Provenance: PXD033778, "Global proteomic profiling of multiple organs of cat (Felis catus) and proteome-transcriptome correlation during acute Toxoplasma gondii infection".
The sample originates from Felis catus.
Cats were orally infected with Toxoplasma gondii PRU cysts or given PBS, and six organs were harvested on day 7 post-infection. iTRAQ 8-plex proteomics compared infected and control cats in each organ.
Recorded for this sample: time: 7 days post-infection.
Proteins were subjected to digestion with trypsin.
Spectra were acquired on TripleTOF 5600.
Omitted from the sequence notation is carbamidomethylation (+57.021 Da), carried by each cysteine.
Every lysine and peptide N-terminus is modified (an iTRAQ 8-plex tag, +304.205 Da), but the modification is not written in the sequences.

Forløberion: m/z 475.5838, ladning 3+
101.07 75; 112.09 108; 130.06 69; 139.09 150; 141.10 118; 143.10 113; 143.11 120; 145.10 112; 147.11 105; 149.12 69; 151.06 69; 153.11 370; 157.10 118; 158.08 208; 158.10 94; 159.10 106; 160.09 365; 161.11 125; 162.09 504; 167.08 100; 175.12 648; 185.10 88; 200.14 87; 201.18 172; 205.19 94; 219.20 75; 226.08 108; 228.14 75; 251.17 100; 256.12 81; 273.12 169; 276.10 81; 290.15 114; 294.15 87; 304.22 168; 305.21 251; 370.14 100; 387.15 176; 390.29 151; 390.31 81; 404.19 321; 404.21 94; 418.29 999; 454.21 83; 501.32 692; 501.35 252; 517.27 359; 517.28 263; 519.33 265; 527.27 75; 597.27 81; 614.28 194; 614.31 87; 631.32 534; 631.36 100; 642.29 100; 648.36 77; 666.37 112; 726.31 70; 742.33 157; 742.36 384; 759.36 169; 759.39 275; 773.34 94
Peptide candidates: {"LTM[+15.9949]QNLNDR": "90%", "ITM[+15.9949]QNLNDR": "5%"}
Leucine and isoleucine cannot be told apart here.
Mods: oxidation on M3; Explained intensity: 48%; Cleavages seen: 8 of 8; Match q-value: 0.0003; Order taken from the database: none
Ion assignments, taking the likeliest candidate:
101.07 75 [unassigned]; 112.09 108 [R-17 immonium]; 130.06 69 [unassigned]; 139.09 150 [unassigned]; 141.10 118 [unassigned]; 143.10 113 [unassigned]; 143.11 120 [unassigned]; 145.10 112 [unassigned]; 147.11 105 [unassigned]; 149.12 69 [unassigned]; 151.06 69 [unassigned]; 153.11 370 [unassigned]; 157.10 118 [unassigned]; 158.08 208 [unassigned]; 158.10 94 [unassigned]; 159.10 106 [unassigned]; 160.09 365 [unassigned]; 161.11 125 [unassigned]; 162.09 504 [unassigned]; 167.08 100 [unassigned]; 175.12 648 [y1]; 185.10 88 [unassigned]; 200.14 87 [unassigned]; 201.18 172 [unassigned]; 205.19 94 [unassigned]; 219.20 75 [unassigned]; 226.08 108 [unassigned]; 228.14 75 [unassigned]; 251.17 100 [unassigned]; 256.12 81 [unassigned]; 273.12 169 [y2-17]; 276.10 81 [internal-M[+15.9949]Q]; 290.15 114 [y2]; 294.15 87 [unassigned]; 304.22 168 [unassigned]; 305.21 251 [intact tag]; 370.14 100 [unassigned]; 387.15 176 [unassigned]; 390.29 151 [unassigned]; 390.31 81 [a1]; 404.19 321 [y3]; 404.21 94 [unassigned]; 418.29 999 [b1]; 454.21 83 [unassigned]; 501.32 692 [b2-18]; 501.35 252 [unassigned]; 517.27 359 [y4]; 517.28 263 [unassigned]; 519.33 265 [b2]; 527.27 75 [unassigned]; 597.27 81 [unassigned]; 614.28 194 [y5-17]; 614.31 87 [unassigned]; 631.32 534 [y5]; 631.36 100 [unassigned]; 642.29 100 [unassigned]; 648.36 77 [b3-18]; 666.37 112 [b3]; 726.31 70 [unassigned]; 742.33 157 [unassigned]; 742.36 384 [y6-17]; 759.36 169 [unassigned]; 759.39 275 [y6]; 773.34 94 [unassigned]